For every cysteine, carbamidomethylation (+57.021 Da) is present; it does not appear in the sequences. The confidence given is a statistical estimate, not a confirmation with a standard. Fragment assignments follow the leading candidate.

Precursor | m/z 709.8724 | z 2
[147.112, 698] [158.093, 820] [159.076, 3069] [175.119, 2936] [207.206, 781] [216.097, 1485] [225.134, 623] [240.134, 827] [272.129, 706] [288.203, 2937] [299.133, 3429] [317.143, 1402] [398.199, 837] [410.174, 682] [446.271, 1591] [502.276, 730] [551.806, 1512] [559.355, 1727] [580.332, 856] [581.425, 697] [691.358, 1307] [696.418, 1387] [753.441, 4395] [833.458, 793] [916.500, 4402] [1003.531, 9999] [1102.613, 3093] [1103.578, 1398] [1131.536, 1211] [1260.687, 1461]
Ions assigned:
mz,ion
175.119,y1
446.271,y4
559.355,y5
696.418,y6
753.441,y7
916.500,y8
1003.531,y9
502.276,y9 2+
1102.613,y10
551.806,y10 2+
1260.687,y12
159.076,b2
216.097,b3
317.143,b4
158.093,y1-NH3
299.133,b4-H2O
398.199,b5-H2O
Rank 1: SAGTVSYGHLATVR - confident
Intensity explained: 77%; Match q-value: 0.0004; Source protein: Extra-cytoplasmic solute receptor (bug, Q1LBX6); Position in protein: 155-168; Observed mass: 1417.730 Da; Residues whose order the peaks leave open: S1-A2, A11-V13

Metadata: Taxonomy: Cupriavidus metallidurans CH34. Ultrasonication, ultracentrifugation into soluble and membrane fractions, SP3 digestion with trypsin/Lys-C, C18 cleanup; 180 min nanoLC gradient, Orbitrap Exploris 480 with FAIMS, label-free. Recorded for this sample: medium: Tris-buffered mineral salt medium with sodium gluconate. Proteins were digested with trypsin. These are HCD spectra acquired on Orbitrap Exploris 480.